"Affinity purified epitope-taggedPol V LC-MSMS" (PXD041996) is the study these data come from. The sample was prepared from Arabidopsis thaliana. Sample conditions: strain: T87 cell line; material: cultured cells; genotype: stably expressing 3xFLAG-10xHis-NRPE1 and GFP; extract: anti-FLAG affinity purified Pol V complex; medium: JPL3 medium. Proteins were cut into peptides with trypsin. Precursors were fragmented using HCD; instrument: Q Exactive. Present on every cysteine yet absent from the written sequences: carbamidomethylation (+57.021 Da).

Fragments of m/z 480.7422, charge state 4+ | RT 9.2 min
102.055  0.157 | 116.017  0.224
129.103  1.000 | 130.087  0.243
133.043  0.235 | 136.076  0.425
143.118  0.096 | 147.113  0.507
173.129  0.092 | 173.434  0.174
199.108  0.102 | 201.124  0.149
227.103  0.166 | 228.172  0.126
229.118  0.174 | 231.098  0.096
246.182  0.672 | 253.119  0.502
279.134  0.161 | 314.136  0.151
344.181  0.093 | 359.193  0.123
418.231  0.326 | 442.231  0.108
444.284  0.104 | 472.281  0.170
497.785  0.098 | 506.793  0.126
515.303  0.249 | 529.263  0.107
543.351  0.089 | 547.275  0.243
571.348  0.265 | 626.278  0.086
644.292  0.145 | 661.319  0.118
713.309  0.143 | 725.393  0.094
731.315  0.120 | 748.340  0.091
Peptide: KTEIVKPESCSNEGDVK (very strong)
Mods: only the fixed ones; Precursor mass error: +4.7 ppm; Matched intensity: 68%; Bonds covered: 9 of 16; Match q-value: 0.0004; Observed mass: 1918.940 Da
Marked peaks:
102.055  0.157 (imm(E)) | 116.017  0.224 (?)
129.103  1.000 (y1-H2O) | 130.087  0.243 (y1-NH3)
133.043  0.235 (imm(C(cam))) | 136.076  0.425 (?)
143.118  0.096 (?) | 147.113  0.507 (y1)
173.129  0.092 (?) | 173.434  0.174 (?)
199.108  0.102 (internal PE-CO) | 201.124  0.149 (?)
227.103  0.166 (internal PE) | 228.172  0.126 (y2-H2O)
229.118  0.174 (?) | 231.098  0.096 (internal TE)
246.182  0.672 (y2) | 253.119  0.502 (?)
279.134  0.161 (?) | 314.136  0.151 (internal PES)
344.181  0.093 (y3-NH3) | 359.193  0.123 (b3)
418.231  0.326 (y4) | 442.231  0.108 (internal KPES)
444.284  0.104 (a4) | 472.281  0.170 (b4)
497.785  0.098 (b9-H2O^2+) | 506.793  0.126 (b9^2+)
515.303  0.249 (?) | 529.263  0.107 (y5-H2O)
543.351  0.089 (a5) | 547.275  0.243 (y5)
571.348  0.265 (b5) | 626.278  0.086 (?)
644.292  0.145 (y6-NH3) | 661.319  0.118 (y6)
713.309  0.143 (?) | 725.393  0.094 (?)
731.315  0.120 (y7-NH3) | 748.340  0.091 (?)